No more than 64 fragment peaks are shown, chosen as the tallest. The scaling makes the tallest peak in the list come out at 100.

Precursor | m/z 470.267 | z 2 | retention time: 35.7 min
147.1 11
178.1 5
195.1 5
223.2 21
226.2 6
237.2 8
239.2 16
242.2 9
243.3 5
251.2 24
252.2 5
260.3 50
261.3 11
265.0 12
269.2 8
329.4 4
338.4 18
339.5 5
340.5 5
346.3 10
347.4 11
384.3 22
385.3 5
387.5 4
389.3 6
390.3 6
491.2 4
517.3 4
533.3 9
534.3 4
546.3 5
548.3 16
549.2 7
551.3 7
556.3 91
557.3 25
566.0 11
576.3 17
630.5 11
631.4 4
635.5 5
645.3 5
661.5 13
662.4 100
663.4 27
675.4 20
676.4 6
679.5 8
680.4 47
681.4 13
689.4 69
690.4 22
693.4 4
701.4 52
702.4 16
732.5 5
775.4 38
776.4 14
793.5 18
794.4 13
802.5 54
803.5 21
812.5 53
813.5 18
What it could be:
1. HTALQEIK (confidence 99%)
Modified residues: none; Molecular formula: C41H70N12O13; Theoretical neutral mass: 938.5185 Da; Share of listed intensity explained: 42%; Neutral mass: 938.519 Da
Peak labels: 147.1 -> y1 | 239.2 -> b2 | 242.2 -> y2-H2O | 260.3 -> y2 | 389.3 -> y3 | 517.3 -> y4 | 533.3 -> b5-H2O | 551.3 -> b5 | 630.5 -> y5 | 631.4 -> y5 13C | 662.4 -> b6-H2O | 680.4 -> b6 | 681.4 -> b6 13C | 701.4 -> y6 | 702.4 -> y6 13C | 775.4 -> b7-H2O | 793.5 -> b7 | 802.5 -> y7 | 803.5 -> y7 13C

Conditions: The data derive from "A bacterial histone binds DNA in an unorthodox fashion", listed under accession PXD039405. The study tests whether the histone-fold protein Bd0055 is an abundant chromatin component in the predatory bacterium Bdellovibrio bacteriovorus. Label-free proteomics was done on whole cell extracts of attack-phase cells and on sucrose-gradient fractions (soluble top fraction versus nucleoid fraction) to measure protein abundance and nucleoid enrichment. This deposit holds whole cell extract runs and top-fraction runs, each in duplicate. Proteolysis was carried out with trypsin. Peptides were fragmented with CID. The fragment scans are low resolution (about ±0.5 m/z).